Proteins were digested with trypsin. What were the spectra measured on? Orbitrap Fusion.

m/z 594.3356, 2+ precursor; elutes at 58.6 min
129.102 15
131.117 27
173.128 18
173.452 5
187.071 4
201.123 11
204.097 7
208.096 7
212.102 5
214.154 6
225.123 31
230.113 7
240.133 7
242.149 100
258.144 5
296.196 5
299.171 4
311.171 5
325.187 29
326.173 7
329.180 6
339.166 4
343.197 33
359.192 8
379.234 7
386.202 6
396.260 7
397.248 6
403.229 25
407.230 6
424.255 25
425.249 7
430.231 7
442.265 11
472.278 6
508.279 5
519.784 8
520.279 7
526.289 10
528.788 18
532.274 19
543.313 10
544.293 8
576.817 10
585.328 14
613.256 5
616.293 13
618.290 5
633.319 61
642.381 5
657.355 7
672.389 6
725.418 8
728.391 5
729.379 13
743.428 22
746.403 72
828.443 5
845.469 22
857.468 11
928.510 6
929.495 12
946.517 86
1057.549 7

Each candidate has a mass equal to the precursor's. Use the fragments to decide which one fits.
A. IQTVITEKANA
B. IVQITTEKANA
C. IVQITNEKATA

A
Count of matched b and y ions: 10 for A, 4 for B and 1 for C.

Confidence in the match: 0.99
Peak identities:
ion	m/z
internal-TV-CO	173.128
y2-NH3	187.071
internal-TV	201.123
y2	204.097
internal-QT-H2O	212.102
a2	214.154
b2-NH3	225.123
internal-QT	230.113
internal-EK-H2O	240.133
b2	242.149
internal-EK	258.144
internal-QTV-H2O	311.171
b3-H2O	325.187
b3-NH3	326.173
internal-QTV	329.180
b3	343.197
internal-TEK	359.192
y4-NH3	386.202
y4	403.229
b4-H2O	424.255
internal-TEKA	430.231
b4	442.265
internal-ITEK	472.278
y10-H2O++	528.788
y5	532.274
prec-H2O++	585.328
y6-NH3	616.293
y6	633.319
y7-H2O	728.391
y7-NH3	729.379
y7	746.403
y8-NH3	828.443
y8	845.469
y9-H2O	928.510
y9-NH3	929.495
y9	946.517
y10-NH3	1057.549